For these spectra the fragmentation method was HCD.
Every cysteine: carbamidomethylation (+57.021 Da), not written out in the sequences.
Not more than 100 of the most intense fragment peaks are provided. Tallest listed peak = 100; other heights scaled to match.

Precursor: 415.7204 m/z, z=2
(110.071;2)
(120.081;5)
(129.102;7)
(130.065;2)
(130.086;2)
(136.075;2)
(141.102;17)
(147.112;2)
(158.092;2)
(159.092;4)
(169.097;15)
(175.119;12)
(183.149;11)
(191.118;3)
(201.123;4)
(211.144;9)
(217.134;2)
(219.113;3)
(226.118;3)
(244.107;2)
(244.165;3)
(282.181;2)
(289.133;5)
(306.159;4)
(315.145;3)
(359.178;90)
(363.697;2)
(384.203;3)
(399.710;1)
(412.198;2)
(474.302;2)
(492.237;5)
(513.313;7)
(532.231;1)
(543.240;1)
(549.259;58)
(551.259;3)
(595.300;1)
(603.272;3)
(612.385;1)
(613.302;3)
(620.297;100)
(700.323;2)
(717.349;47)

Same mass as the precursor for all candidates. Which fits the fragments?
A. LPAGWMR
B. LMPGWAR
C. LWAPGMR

The answer is A. Ion matches (b and y): 9 for A, 3 for B and 4 for C.

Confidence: 0.99
Labelled peaks: 620.297: y5+; 359.178: y6++; 549.259: y4+; 717.349: y6+; 141.102: internal-PA-CO; 169.097: internal-PA; 175.119: y1+; 183.149: a2+; 211.144: b2+; 492.237: y3+; 289.133: y2-NH3+; 159.092: immonium W; 306.159: y2+; 226.118: internal-PAG; 315.145: internal-AGW; 603.272: y5-NH3+; 158.092: y1-NH3+; 412.198: internal-PAGW; 700.323: y6-NH3+; 244.107: internal-GW; 282.181: b3+; 532.231: y4-NH3+; 543.240: internal-PAGWM